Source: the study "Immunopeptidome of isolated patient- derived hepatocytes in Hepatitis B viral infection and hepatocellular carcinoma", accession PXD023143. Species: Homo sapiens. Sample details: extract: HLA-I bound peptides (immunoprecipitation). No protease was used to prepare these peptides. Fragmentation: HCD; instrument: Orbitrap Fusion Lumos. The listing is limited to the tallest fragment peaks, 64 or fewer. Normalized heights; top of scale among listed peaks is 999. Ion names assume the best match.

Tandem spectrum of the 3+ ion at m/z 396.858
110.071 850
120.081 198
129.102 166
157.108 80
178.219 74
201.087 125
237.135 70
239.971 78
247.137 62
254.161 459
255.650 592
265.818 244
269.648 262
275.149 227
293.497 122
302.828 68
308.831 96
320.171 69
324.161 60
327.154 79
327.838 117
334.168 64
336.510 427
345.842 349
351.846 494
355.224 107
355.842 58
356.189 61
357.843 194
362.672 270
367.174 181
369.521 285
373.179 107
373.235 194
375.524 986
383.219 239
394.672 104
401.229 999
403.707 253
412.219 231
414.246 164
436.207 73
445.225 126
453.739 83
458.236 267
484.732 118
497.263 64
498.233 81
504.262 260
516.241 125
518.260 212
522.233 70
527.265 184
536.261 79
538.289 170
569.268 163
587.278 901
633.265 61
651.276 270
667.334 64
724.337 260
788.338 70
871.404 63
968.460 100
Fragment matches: y4+ at 522.23, y5+ at 651.28, y6+ at 788.34, y6++ at 394.67, b2+ at 254.16, b3+ at 401.23, b4+ at 538.29, b4++ at 269.65, b5+ at 667.33, b5++ at 334.17, b6++ at 412.22, y2-H2O+ at 201.09, y4-CH4SO+ at 458.24, y5-CH4SO+ at 587.28, y5-H2O+ at 633.27, y6-CH4SO+ at 724.34, y6-CH4SO++ at 362.67, y7-CH4SO+ at 871.40, y8-CH4SO+ at 968.46, b2-NH3+ at 237.14, b3-H2O+ at 383.22, b6-NH3++ at 403.71, a3+ at 373.24, parent-CH4SO+++ at 375.52, imm H at 110.07, imm F at 120.08
Possible sequences:
1. RPFHERM[Oxidation]EA [0.99]
Molecular formula: C50H77N17O15S
Calculated mass: 1187.5506 Da
Explained intensity: 55%
Cleavages seen: 5 of 8
Protein match: Dedicator of cytokinesis protein 1 (DOCK1, Q14185)
Residues: 1591-1599
Neutral mass: 1187.552 Da